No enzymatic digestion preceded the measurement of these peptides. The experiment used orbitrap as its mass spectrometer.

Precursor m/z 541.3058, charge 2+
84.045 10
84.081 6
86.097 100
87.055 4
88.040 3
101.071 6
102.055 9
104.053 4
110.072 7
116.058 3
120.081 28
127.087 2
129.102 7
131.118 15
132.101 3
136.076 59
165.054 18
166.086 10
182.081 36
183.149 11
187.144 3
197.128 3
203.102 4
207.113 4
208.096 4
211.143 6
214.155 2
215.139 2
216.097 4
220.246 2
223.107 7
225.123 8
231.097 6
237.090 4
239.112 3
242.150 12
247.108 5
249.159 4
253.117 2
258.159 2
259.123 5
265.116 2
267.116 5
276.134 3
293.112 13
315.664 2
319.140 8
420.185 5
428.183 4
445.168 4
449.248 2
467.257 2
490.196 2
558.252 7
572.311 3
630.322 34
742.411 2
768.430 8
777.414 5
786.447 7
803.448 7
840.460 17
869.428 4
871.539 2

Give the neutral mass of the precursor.
With 1.00728 as the proton mass, (m/z − 1.00728) × 2 = 1080.597 Da.

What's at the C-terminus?
Residue: tyrosine (Y).

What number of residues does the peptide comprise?
9 residues long.

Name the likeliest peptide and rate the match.
LQPLPLTHY (0.98)

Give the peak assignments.
Q-NH3 immonium	84.05
L/I immonium	86.10
Q immonium	101.07
H immonium	110.07
Y immonium	136.08
y1	182.08
internal PL-CO	183.15
internal LT-CO	187.14
internal LT-H2O	197.13
internal PL	211.14
a2	214.16
internal LT	215.14
b2-NH3	225.12
internal TH	239.11
b2	242.15
y5++	315.66
y2	319.14
y3	420.19
internal PLTH	449.25
y5	630.32
y7	840.46

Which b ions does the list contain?
b2.

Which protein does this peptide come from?
RNA-binding protein 15 (RBM15, Q96T37), residues 538 to 546.

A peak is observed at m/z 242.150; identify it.
At m/z 242.150 the ion is b2, which denotes the first 2 residues (LQ), charge 1+.

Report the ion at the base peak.
The signal at m/z 86.097 corresponds to L/I immonium, namely the immonium ion of leucine or isoleucine.